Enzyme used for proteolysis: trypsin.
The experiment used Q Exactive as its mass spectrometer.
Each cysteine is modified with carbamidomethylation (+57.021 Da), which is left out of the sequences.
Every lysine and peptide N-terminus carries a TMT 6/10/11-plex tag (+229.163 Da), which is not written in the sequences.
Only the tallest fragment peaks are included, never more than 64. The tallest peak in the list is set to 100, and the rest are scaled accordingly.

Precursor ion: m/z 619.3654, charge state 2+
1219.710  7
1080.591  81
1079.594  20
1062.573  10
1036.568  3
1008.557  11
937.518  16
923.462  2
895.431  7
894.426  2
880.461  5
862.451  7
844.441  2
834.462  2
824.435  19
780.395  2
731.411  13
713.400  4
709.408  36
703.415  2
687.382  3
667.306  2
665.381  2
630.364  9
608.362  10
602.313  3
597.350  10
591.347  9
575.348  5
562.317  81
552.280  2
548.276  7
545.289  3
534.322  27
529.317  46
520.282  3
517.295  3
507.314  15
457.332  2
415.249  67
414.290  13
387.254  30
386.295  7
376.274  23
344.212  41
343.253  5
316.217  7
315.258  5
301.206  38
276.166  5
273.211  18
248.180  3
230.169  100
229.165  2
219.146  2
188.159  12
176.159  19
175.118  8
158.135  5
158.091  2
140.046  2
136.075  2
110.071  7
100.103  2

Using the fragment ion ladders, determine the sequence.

Charge 2+ and m/z 619.3654 put the neutral mass of the precursor at 1236.716 Da.

The y series goes from the C-terminus, and its starting value is water plus a proton (19.018):
y1 376.274: +357.256 = K(+229.16)
y2 507.314: +131.040 = M
y3 608.362: +101.048 = T
y4 709.408: +101.046 = T
y5 824.435: +115.027 = D
y6 937.518: +113.083 = L/I
Last y -> MH+ (whole peptide): 300.21 = A with the terminal +229.16

For the b series, read from the N-terminus and start from a proton (1.007):
b1 301.206: +300.199 = A with the terminal +229.16
b2 414.290: +113.084 = L/I
b3 529.317: +115.027 = D
b4 630.364: +101.047 = T
b5 731.411: +101.047 = T
b6 862.451: +131.040 = M
MH+ less water exceeds the last b ion by 357.26, corresponding to K(+229.16)

The sequence assigned to this spectrum is AIDTTMK, and its computed mass is 1236.715 Da. The masses do not tell L from I, so that choice is not read from the ladders.

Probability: 0.99
Annotation: 230.17 (tag ion) | 273.21 (a1+) | 301.21 (b1+) | 376.27 (y1+) | 386.30 (a2+) | 414.29 (b2+) | 507.31 (y2+) | 529.32 (b3+) | 608.36 (y3+) | 630.36 (b4+) | 703.42 (a5+) | 709.41 (y4+) | 713.40 (b5-H2O+) | 731.41 (b5+) | 824.44 (y5+) | 834.46 (a6+) | 844.44 (b6-H2O+) | 862.45 (b6+) | 937.52 (y6+)